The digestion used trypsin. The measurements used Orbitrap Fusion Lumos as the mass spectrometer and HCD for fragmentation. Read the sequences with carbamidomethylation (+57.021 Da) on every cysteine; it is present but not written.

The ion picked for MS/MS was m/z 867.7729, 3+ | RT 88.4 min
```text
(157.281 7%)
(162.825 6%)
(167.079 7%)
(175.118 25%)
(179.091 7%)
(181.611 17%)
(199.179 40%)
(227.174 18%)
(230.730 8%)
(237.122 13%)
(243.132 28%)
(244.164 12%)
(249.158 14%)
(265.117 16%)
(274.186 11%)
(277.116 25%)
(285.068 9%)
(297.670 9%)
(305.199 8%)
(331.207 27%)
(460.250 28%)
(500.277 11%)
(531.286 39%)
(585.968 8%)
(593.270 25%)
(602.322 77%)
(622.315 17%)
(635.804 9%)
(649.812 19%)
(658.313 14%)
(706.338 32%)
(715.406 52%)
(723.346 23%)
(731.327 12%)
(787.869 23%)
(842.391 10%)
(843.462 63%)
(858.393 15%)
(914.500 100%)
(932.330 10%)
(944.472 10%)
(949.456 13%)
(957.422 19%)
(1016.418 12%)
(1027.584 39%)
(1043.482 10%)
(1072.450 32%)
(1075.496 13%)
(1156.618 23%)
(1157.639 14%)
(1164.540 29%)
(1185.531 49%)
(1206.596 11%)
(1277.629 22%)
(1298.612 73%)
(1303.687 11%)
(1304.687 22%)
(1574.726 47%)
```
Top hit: GEEVSRPSDDILFEIAQLAAQ(+0.98)GVR
Posterior probability: 99%
Other contenders: n/a
Mods: deamidation on Q21
Error: -4.4 ppm
Explained intensity: 70%
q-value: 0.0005
Observed mass: 2600.297 Da
Assigned peaks: 175.118 [y1], 199.179 [IL-CO internal], 227.174 [IL internal], 243.132 [EI internal], 274.186 [y2], 277.116 [FE internal], 331.207 [y3], 460.250 [y4], 531.286 [y5], 593.270 [b11++], 602.322 [y6], 649.812 [b12++], 658.313 [b6], 715.406 [y7], 723.346 [b13++], 787.869 [b14++], 842.391 [b8], 843.462 [y8], 914.500 [y9], 957.422 [b9], 1027.584 [y10], 1072.450 [b10], 1156.618 [y11], 1185.531 [b11], 1298.612 [b12], 1303.687 [y12], 1574.726 [b14]